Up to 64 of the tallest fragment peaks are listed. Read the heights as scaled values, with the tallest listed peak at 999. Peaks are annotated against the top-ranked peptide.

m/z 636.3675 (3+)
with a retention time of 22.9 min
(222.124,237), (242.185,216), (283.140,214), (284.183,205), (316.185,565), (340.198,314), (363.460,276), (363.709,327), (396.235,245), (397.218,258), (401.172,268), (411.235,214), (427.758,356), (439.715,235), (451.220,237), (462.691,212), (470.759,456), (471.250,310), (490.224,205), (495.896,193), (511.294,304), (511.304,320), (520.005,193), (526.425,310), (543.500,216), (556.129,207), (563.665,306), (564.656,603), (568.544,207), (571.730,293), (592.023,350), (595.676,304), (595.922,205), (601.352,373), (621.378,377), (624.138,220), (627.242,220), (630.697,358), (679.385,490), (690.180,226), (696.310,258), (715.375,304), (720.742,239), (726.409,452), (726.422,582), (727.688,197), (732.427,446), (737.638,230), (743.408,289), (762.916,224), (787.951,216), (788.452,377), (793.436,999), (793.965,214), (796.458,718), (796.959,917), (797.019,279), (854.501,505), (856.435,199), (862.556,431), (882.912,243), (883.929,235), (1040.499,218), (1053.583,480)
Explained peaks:
793.436 b8
796.959 b15²⁺ M+1
796.458 b15²⁺
316.185 y3
854.501 y8
679.385 b7
1053.583 b10
470.759 b9²⁺
726.409 y7
732.427 b14²⁺
788.452 b15-NH3²⁺ M+1
630.697 p-NH3³⁺
427.758 y8²⁺
363.709 y7²⁺
340.198 b7²⁺
511.294 b5
397.218 b8²⁺
787.951 b15-NH3²⁺
283.140 PAN internal
411.235 PGKQ internal
Assignment: RVAPSPANFIKPGKQPLS
Probability correct: 90%
PTMs: none
Monoisotopic mass: 1906.0789 Da
Cleavages seen: 8 of 17
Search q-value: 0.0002
Taxon: Mus musculus
Residues whose order the peaks leave open: R1-S5, P6-A7, P12-K14, P16-S18

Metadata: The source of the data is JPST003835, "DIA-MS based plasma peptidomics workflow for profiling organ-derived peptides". The sample derives from Mus musculus. Conditions of this sample: material: pancreas; extract: endogenous peptide extract. These peptides were analyzed without prior protease digestion. Tandem mass spectra were obtained on timsTOF HT.